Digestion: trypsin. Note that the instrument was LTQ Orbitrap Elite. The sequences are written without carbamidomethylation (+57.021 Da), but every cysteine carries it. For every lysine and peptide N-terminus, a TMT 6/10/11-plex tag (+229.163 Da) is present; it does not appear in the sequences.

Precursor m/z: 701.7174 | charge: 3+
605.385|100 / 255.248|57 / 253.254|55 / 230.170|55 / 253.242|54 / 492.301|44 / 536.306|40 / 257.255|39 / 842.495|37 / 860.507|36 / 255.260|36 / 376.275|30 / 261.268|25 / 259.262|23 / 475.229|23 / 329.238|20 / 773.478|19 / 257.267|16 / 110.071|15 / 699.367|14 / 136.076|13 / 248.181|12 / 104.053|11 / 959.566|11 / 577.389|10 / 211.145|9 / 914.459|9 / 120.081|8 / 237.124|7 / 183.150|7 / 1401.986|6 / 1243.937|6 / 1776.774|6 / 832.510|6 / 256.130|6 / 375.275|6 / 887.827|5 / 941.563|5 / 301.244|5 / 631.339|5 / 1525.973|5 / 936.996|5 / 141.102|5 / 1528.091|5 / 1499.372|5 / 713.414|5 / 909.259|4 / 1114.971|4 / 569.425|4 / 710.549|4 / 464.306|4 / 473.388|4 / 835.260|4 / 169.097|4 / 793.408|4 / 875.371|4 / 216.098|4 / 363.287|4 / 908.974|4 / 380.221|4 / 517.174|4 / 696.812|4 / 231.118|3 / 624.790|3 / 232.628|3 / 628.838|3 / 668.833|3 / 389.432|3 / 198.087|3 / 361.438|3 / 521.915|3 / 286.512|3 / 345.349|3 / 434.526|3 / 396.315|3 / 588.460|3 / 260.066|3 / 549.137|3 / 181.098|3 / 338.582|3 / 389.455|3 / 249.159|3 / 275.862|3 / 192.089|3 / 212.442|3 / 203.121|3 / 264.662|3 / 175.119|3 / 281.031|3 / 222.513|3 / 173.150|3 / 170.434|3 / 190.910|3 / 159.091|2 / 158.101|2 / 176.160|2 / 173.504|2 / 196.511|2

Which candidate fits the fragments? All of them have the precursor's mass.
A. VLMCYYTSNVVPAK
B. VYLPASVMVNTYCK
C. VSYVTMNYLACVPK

Option B. Matched ions (b and y): 2 for A, 9 for B and 2 for C.

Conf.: near certain
Ion assignments: M immonium 104.053 | Y immonium 136.076 | whole tag 230.170 | int. PAS 256.130 | a1 301.244 | b1 329.238 | y1 376.275 | a2 464.306 | b2 492.301 | y2 536.306 | a3 577.389 | b3 605.385 | y3 699.367 | b5 773.478 | a6 832.510 | b6-H2O 842.495 | b6 860.507 | y5 914.459 | b7-H2O 941.563